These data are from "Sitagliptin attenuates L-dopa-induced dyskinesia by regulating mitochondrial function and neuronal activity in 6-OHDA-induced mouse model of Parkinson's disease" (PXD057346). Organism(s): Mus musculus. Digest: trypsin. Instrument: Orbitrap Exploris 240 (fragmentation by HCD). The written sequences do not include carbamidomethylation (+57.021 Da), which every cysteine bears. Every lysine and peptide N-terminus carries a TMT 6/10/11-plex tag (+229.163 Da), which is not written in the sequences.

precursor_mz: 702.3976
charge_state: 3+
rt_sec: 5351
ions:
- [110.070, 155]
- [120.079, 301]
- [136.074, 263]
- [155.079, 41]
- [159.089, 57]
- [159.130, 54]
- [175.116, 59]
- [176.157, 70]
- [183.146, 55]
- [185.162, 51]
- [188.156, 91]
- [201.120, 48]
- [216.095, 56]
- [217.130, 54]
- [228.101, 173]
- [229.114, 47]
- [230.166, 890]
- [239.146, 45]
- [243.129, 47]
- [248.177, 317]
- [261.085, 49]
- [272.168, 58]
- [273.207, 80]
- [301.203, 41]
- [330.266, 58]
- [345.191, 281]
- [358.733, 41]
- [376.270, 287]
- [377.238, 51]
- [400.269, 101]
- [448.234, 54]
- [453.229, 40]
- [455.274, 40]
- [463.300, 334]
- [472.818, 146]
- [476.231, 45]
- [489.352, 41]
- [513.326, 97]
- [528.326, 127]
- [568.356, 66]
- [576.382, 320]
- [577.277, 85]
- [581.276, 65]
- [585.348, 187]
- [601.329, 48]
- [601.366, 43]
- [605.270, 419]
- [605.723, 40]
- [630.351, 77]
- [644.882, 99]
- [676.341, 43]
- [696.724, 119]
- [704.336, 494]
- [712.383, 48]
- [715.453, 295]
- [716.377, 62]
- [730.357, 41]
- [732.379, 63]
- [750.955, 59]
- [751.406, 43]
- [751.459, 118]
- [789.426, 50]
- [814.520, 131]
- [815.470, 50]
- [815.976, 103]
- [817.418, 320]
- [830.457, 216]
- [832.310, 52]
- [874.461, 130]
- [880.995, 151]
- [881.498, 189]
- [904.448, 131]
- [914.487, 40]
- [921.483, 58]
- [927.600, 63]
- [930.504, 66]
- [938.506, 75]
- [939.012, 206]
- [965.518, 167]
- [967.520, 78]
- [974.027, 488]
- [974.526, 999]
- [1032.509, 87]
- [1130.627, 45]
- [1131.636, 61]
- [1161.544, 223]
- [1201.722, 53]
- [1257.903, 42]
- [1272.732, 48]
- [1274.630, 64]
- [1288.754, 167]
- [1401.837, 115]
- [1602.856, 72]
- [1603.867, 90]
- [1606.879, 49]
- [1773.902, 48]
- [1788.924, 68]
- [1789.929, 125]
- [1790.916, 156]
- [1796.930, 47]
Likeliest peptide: DMEVLSQEIVRLSK
Chance of being right: 99%
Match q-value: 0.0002
Protein match: GRIP1-associated protein 1 (Gripap1, Q8VD04)
Organism: Mus musculus
Neutral mass: 2104.171 Da
Marked peaks: 376.270 -> y1 | 463.300 -> y2 | 576.382 -> y3 | 472.818 -> y6^2 | 1201.722 -> y8 | 601.366 -> y8^2 | 1288.754 -> y9 | 644.882 -> y9^2 | 1401.837 -> y10 | 750.955 -> y11^2 | 815.470 -> y12^2 | 880.995 -> y13^2 | 345.191 -> b1 | 476.231 -> b2 | 605.270 -> b3 | 704.336 -> b4 | 817.418 -> b5 | 904.448 -> b6 | 1032.509 -> b7 | 1161.544 -> b8 | 1274.630 -> b9 | 715.453 -> y4-NH3 | 814.520 -> y5-NH3 | 927.600 -> y6-NH3 | 448.234 -> a2 | 577.277 -> a3 | 676.341 -> a4 | 789.426 -> a5 | 696.724 -> p-NH3^3 | 230.166 -> tag ion | 881.498 -> y13^2 M+1